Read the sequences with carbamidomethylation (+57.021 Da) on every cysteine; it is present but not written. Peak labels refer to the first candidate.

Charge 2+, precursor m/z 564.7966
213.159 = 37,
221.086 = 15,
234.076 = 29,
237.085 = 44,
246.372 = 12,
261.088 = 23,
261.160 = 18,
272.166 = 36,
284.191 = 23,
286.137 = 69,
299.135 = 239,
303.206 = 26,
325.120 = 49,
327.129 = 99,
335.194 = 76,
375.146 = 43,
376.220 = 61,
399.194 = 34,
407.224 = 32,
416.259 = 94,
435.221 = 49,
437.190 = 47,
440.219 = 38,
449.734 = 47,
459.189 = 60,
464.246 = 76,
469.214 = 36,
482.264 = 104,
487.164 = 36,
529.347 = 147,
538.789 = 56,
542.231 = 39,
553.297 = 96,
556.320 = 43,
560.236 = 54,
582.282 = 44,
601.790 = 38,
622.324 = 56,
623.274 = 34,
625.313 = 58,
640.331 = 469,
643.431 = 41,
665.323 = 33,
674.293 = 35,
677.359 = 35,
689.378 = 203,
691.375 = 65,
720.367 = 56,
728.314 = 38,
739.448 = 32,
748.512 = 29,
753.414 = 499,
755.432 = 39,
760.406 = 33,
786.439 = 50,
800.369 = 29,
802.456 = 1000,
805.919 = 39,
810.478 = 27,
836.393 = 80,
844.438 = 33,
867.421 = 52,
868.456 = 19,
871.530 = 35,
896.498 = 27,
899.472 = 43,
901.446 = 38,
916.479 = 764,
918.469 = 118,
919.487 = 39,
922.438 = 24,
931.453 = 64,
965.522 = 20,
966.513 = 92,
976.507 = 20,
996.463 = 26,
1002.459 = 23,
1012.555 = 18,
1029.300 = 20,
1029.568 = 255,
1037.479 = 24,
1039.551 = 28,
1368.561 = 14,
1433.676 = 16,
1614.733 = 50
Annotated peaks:
* 416.259 = y(3)
* 529.347 = y(4)
* 689.378 = y(5)
* 802.456 = y(6)
* 965.522 = y(7)
* 327.129 = b(2)
* 440.219 = b(3)
* 299.135 = a(2)
Likeliest peptide: YYLCLQLR
Confidence: 99%
Modifications: only the fixed ones
Precursor mass error: -1.0 ppm
Backbone bonds with an ion: 5 of 7
Order taken from the database: Q6-R8

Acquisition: organism=Homo sapiens. Protease used: trypsin. Instrument for these spectra: timsTOF Pro. These are deconvoluted peaks, so an ion of higher charge, the precursor included, can appear at its 1+ m/z.